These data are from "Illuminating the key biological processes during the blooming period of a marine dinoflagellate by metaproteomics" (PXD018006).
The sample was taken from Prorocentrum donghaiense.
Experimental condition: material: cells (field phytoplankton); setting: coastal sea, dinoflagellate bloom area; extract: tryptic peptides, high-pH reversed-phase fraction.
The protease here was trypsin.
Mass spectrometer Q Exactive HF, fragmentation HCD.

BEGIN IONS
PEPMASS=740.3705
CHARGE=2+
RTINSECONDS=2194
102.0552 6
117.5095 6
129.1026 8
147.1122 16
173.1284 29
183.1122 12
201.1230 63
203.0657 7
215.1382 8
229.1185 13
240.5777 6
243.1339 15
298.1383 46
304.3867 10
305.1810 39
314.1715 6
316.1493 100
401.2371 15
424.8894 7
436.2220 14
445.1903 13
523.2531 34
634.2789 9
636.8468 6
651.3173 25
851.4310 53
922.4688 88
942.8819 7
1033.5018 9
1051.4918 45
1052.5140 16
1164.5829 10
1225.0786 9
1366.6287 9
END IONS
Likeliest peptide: ISDLEASIQSMSAK (secure)
Modifications: none | Calculated mass: 1478.7287 Da | Precursor mass error: -1.5 ppm | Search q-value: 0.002 | Precursor neutral mass: 1478.726 Da
Marked peaks: 102.0552 [imm. E], 129.1026 [y1-H2O], 147.1122 [y1], 173.1284 [a2], 183.1122 [b2-H2O], 201.1230 [b2], 203.0657 [int. SD], 215.1382 [int. LE-CO], 229.1185 [int. DL], 243.1339 [int. LE], 298.1383 [b3-H2O], 305.1810 [y3], 314.1715 [int. LEA], 316.1493 [b3], 436.2220 [y4], 445.1903 [int. SDLE], 523.2531 [y5], 634.2789 [y6-NH3], 651.3173 [y6], 851.4310 [y8], 922.4688 [y9], 1033.5018 [y10-H2O], 1051.4918 [y10], 1164.5829 [y11], 1366.6287 [y13]